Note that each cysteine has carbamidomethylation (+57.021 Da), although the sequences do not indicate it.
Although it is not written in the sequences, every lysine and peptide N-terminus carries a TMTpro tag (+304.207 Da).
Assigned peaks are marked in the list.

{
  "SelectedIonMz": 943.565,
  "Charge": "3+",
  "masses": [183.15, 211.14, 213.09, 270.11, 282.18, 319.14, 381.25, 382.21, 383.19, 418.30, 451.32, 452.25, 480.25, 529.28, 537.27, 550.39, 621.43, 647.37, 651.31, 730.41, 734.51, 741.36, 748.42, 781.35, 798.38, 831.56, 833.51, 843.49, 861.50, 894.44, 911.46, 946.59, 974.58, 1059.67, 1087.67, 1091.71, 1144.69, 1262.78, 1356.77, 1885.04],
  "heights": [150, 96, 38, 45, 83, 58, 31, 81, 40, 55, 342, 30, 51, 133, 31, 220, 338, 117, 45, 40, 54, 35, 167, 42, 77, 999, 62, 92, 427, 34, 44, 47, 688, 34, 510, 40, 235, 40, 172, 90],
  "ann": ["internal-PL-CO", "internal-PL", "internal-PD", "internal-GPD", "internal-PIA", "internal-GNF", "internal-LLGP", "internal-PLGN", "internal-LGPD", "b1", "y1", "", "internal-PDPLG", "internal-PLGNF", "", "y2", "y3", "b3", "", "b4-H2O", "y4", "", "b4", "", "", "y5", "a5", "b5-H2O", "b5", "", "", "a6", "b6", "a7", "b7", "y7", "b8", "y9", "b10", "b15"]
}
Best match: LNDTLLLGPDPLGNFLPIAVK [0.99]
Modifications: only the fixed ones | Elemental formula: C120[13C]14H220N26[15N]4O35 | Backbone bonds with an ion: 16 of 20 | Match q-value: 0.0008 | Precursor neutral mass: 2827.673 Da | Residues the ladder does not order: N2-D3, P9-D10, P11-L12, G13-N14

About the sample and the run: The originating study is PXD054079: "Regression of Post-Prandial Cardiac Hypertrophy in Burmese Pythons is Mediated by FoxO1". The specimen is from Python bivittatus. Protease used: trypsin. Tandem mass spectra were obtained on Q Exactive HF-X. The software merged each recognised isotope cluster into one peak at charge 1.